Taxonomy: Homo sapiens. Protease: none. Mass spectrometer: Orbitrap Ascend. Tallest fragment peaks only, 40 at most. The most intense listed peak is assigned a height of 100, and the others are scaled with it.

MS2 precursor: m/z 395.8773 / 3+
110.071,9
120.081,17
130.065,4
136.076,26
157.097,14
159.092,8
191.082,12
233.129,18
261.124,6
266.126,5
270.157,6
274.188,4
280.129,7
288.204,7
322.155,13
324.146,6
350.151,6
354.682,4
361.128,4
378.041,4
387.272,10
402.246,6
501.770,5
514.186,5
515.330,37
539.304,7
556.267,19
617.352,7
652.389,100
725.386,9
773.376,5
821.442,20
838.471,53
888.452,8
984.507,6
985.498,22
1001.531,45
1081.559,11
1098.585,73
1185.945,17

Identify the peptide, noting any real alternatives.
1. SPYWHQVRL, high

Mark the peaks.
  288.204 y(2) +RL
  387.272 y(3) +V
  515.330 y(4) +Q
  652.389 y(5) +H
  838.471 y(6) +W
  1001.531 y(7) +Y
  1098.585 y(8) +P
  821.442 y(6)-NH3
  984.507 y(7)-NH3
  1081.559 y(8)-NH3
  157.097 a(2)
  233.129 int. PY-CO
  261.124 int. PY
  266.126 int. HQ
  322.155 int. YW-CO
  324.146 int. WH
  350.151 int. YW
  110.071 imm(H)
  136.076 imm(Y)
  159.092 imm(W)

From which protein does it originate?
Putative phospholipase B-like 2 (PLBD2, Q8NHP8), residues 176 to 184.

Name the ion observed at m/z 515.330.
m/z 515.330 is labelled y(4), which refers to the last 4 residues (QVRL), charge 1+.

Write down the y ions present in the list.
y2, y3, y4, y5, y6, y7 and y8.

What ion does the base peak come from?
At m/z 652.389 the ion is y(5), which denotes the last 5 residues (HQVRL), charge 1+.